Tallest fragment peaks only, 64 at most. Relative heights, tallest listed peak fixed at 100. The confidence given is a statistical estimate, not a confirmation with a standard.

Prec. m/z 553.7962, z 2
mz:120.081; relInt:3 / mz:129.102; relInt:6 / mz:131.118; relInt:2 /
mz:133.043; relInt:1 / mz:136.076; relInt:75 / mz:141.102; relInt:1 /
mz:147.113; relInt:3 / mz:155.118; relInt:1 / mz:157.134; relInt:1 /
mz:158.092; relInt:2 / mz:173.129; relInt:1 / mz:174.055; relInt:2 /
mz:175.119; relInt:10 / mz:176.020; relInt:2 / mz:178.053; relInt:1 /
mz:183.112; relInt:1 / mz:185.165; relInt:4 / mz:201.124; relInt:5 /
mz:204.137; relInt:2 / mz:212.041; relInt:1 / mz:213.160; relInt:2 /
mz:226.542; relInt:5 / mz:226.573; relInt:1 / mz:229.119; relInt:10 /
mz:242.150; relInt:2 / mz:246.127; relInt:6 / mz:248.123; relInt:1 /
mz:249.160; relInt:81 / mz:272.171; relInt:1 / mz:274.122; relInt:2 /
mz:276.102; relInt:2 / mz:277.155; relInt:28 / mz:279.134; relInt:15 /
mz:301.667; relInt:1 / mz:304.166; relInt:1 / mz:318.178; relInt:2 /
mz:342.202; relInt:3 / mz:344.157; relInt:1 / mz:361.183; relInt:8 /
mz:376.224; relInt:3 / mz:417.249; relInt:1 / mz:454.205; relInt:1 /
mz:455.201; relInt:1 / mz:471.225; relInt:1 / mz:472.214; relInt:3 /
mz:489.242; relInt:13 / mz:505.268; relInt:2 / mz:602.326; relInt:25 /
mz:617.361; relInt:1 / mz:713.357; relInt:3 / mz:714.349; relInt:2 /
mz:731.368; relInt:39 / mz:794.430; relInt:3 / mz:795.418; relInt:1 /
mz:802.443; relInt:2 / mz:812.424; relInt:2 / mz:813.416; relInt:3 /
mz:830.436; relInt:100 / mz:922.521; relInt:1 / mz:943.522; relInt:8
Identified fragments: 175.119: y1, 304.166: y2, 361.183: y3, 489.242: y4, 602.326: y5, 301.667: y5++, 731.368: y6, 830.436: y7, 943.522: y8, 277.155: b2, 376.224: b3, 505.268: b4, 158.092: y1-NH3, 344.157: y3-NH3, 472.214: y4-NH3, 713.357: y6-H2O, 714.349: y6-NH3, 812.424: y7-H2O, 813.416: y7-NH3, 249.160: a2, 185.165: IV-CO internal, 201.124: VE-CO internal, 213.160: IV internal, 229.119: VE internal, 242.150: IQ internal, 342.202: IVE internal, 136.076: imm Y
Possible sequences:
1. YIVEIQGER (99%)
Error: +1.0 ppm
Matched intensity: 85%
Backbone bonds with an ion: 8 of 8
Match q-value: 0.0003
Protein: Uncharacterized protein (CBS1_04960, A0ABX5QRW9)
Position in protein: 133-141

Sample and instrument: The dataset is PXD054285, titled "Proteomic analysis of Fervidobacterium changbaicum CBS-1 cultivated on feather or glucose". Organism of origin: Fervidobacterium changbaicum. Sample details: strain: CBS-1; genome: CP026721. The protease here was trypsin. For these measurements the instrument was Orbitrap Exploris 480.